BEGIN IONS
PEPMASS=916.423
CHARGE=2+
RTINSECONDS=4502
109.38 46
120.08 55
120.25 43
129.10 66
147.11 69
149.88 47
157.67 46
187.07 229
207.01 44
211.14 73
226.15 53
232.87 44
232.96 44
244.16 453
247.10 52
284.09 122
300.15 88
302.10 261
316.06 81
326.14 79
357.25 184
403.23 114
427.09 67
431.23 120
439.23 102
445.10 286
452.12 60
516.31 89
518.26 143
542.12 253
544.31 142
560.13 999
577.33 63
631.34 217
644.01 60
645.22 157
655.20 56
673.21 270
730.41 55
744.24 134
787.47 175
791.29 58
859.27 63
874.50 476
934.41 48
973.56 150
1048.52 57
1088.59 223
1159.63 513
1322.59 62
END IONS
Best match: C[Pyro-carbamidomethyl]DGEDLADVSPIGYIPK 70%
Neutral mass: 1830.831 Da
Annotation:
- 129.10: y1-H2O
- 147.11: y1
- 187.07: internal GE
- 211.14: internal PI
- 226.15: y2-H2O
- 244.16: y2
- 284.09: internal DGE-H2O
- 300.15: internal DLA
- 302.10: internal DGE
- 316.06: b3
- 357.25: y3
- 427.09: b4-H2O
- 431.23: internal PIGY
- 445.10: b4
- 542.12: b5-H2O
- 544.31: internal PIGYI
- 560.13: b5
- 577.33: y5
- 645.22: a6
- 655.20: b6-H2O
- 673.21: b6
- 744.24: b7
- 787.47: y7
- 859.27: b8
- 874.50: y8
- 973.56: y9
- 1088.59: y10
- 1159.63: y11

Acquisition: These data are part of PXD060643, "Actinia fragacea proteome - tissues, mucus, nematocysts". Source species: Actinia fragacea. The sample: extract: SDT buffer protein extract, trypsin digest. Digested with trypsin. MS used: Q Exactive HF.